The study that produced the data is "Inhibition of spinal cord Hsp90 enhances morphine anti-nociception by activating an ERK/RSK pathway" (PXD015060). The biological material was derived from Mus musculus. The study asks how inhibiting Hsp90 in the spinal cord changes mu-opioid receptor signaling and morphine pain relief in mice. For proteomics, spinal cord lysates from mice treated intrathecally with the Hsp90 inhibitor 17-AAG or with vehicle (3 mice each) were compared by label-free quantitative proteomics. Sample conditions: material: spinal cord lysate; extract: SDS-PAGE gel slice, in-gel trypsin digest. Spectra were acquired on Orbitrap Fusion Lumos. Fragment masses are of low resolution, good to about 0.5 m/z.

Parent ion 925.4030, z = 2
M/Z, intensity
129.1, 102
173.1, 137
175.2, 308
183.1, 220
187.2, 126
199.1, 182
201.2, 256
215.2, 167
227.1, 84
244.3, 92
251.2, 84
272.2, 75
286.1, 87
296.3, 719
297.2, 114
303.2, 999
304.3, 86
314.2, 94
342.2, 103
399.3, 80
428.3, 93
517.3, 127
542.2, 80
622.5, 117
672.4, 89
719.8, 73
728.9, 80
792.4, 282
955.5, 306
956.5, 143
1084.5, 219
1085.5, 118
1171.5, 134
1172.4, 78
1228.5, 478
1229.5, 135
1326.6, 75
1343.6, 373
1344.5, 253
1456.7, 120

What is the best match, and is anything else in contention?
VT[+79.9663]LLDGSEYGCDVDKR
Assignment confidence: 0.99
Lower-ranked matches: none close

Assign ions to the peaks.
303.2 y2; 296.3 b3-H3PO4; 1228.5 y11; 1343.6 y12; 175.2 y1; 955.5 y8; 792.4 y7; 1344.5 y12 M+1; 183.1 b2-H3PO4; 1084.5 y9; 956.5 y8 M+1; 1229.5 y11 M+1; 1171.5 y10; 517.3 y4; 1456.7 y13; 1085.5 y9 M+1; 672.4 y12^2; 286.1 y2-NH3; 728.9 y13^2; 1172.4 y10 M+1; 1326.6 y12-NH3; 719.8 y13-H2O^2

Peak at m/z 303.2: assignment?
The m/z 303.2 peak is y2, meaning the last 2 residues (KR), charge 1+.

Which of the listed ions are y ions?
y1, y2, y4, y7, y8, y9, y10, y11, y12 and y13.